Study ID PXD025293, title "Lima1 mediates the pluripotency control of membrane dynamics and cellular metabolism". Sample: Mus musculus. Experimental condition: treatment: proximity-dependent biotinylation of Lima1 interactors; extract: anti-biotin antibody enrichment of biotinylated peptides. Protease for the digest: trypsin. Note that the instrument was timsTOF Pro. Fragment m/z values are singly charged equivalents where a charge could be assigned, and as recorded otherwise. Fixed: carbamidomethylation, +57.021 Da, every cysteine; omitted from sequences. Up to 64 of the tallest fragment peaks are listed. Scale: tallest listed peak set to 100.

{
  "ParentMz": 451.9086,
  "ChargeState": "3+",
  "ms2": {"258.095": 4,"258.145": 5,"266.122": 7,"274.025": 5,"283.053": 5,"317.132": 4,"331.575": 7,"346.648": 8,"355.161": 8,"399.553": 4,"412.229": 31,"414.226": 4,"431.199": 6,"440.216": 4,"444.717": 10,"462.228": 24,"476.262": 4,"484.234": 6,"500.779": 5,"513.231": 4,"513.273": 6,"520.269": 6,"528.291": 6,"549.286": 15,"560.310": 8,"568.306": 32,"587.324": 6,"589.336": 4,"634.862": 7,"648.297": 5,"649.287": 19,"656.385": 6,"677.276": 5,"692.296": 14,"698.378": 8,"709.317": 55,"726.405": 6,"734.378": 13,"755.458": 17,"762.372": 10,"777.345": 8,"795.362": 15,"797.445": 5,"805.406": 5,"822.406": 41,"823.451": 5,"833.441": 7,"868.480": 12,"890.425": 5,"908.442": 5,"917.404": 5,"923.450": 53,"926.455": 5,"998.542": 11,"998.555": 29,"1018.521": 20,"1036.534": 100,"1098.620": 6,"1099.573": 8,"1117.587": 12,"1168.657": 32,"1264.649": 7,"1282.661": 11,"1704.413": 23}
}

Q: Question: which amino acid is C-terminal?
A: K (lysine).

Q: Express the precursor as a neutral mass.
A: (m/z − 1.00728) × 3 = 1352.704 Da.

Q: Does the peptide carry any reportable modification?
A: No modification to report.

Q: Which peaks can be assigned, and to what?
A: 412.229 -> y3, 549.286 -> y4, 709.317 -> y5, 355.161 -> y5^2, 822.406 -> y6, 923.450 -> y7, 462.228 -> y7^2, 1036.534 -> y8, 568.306 -> y9^2, 1282.661 -> y10, 258.145 -> y2-NH3, 692.296 -> y5-NH3, 346.648 -> y5-NH3^2, 1018.521 -> y8-H2O, 1117.587 -> y9-H2O, 1264.649 -> y10-H2O, 266.122 -> int. HQ

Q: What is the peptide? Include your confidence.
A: AFVLTLCHHQK, probability 99%

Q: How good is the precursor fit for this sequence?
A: Theoretical m/z 451.9081; mass error +1.2 ppm.